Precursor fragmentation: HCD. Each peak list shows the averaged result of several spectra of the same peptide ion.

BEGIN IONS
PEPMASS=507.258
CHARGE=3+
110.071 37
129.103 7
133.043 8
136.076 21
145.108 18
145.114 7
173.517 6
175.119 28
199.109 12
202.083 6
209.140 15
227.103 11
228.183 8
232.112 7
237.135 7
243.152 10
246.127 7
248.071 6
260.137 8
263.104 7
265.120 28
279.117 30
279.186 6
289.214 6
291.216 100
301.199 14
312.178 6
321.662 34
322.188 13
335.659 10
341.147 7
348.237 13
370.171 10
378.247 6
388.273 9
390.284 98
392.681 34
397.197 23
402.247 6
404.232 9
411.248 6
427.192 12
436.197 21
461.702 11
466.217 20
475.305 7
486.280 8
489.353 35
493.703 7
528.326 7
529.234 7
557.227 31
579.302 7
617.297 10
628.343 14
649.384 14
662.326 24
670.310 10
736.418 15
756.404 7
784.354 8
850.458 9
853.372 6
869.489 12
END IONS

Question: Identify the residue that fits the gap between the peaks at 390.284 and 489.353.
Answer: Observed difference: 99.069. Matching residue: valine (V). Residue mass: 99.068.

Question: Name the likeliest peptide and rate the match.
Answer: (+144.10)-DHC(+57.02)INSC(+57.02)VVK(+144.10), probability 0.99

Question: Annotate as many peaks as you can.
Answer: {"y1 +K(+144.10)": 291.216, "y2 +V": 390.284, "y3 +V": 489.353, "y4 +C(+57.02)": 649.384, "y5 +S": 736.418, "y6 +N": 850.458, "b1 +(+144.10)-D": 260.137, "b2 +H": 397.197, "b3 +C(+57.02)": 557.227, "b3 2+": 279.117, "b4 +I": 670.310, "b4 2+": 335.659, "b5 +N": 784.354, "b5 2+": 392.681, "b6 2+ +S": 436.197, "b6-H2O": 853.372, "b6-H2O 2+": 427.192, "a3": 529.234, "internal NS": 202.083, "internal SC(+57.02)": 248.071, "imm. H": 110.071, "imm. C(cam)": 133.043, "intact tag": 145.108}

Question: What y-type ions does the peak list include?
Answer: y1, y2, y3, y4, y5 and y6.

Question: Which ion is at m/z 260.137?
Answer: Peak m/z 260.137 -> b1: the first residue (D), charge 1+.

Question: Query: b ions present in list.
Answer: b1, b2, b3, b4, b5 and b6.